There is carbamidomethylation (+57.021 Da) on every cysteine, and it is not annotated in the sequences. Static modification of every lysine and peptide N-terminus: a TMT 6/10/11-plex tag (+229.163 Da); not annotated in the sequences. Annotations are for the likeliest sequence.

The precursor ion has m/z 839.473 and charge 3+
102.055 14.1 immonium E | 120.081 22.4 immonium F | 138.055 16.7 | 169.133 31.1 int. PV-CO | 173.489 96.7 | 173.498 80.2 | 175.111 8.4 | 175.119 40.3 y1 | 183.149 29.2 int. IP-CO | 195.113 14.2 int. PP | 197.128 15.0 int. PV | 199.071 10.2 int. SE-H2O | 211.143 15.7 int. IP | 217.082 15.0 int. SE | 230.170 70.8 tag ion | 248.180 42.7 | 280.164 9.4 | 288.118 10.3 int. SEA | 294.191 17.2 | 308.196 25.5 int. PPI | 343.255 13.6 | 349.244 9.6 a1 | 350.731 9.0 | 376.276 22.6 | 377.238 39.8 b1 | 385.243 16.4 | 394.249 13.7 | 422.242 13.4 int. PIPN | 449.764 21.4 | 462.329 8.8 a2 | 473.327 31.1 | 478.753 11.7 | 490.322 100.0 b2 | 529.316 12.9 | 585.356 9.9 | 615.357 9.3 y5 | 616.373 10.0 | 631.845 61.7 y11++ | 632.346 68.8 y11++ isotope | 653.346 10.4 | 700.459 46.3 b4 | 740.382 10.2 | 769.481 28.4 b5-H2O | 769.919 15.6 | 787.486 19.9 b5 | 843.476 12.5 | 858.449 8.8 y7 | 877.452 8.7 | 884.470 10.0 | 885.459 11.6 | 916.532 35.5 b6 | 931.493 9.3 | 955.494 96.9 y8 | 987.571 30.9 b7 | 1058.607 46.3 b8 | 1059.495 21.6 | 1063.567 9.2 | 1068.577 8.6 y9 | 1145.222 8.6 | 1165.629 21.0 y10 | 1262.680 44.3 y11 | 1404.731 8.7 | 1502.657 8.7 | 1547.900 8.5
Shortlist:
#1 FIPLSEAAPVPPIPNEQQLAR (99%)
Elemental formula: C113[13C]4H187N28[15N]O32
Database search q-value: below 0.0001
Observed mass: 2515.397 Da

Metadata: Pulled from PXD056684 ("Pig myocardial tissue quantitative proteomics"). Species of origin: Sus scrofa domesticus. Conditions of this sample: strain: Large White; material: myocardial tissue. The digestion used trypsin. Mass spectrometer Orbitrap Fusion, fragmentation HCD.